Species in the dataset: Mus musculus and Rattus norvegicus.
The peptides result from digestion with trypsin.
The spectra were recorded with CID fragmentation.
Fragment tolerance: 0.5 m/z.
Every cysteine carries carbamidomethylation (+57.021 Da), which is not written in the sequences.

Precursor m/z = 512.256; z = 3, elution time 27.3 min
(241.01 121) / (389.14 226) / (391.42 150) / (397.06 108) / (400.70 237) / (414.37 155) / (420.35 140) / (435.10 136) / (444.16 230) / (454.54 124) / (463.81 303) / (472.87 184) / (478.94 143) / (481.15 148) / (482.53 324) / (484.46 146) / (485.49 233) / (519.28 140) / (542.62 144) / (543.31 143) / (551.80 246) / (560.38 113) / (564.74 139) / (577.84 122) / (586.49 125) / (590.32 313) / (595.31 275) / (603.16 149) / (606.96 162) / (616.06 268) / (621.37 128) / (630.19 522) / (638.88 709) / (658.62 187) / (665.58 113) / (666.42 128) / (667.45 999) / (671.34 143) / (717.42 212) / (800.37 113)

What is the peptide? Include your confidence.
EESSKQESQLLEK
Confidence: confident, 99%

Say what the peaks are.
y3: 389.14
y6: 717.42
y9²⁺: 551.80
y10²⁺: 595.31
y11²⁺: 638.88
b2-H2O: 241.01
b11-H2O²⁺: 621.37
y5 or b11²⁺: 630.19